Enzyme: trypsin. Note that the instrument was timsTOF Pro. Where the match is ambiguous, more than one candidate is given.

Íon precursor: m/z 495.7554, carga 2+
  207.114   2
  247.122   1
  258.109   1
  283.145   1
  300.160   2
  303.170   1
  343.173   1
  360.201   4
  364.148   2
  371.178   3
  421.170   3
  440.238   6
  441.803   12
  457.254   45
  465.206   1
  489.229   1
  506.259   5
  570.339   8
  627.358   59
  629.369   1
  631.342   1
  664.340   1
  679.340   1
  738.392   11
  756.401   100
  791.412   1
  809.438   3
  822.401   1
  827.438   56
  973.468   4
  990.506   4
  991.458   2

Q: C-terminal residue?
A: The residue is arginine (R).

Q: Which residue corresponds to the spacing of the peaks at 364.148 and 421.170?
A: A difference of 57.022 is observed; it matches glycine (G), residue mass 57.021.

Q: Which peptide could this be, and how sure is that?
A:
  YAEGLPNAR (confident, 99%)

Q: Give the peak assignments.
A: 207.114 a2 | 258.109 internal AEG | 343.173 y3-NH3 | 360.201 y3 | 364.148 b3 | 421.170 b4 | 457.254 y4 | 570.339 y5 | 627.358 y6 | 738.392 y7-H2O | 756.401 y7 | 809.438 y8-H2O | 827.438 y8 | 990.506 precursor

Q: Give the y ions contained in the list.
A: y3, y4, y5, y6, y7 and y8.

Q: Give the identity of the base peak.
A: Peak at m/z 756.401, assigned y7: the last 7 residues (EGLPNAR), charge 1+.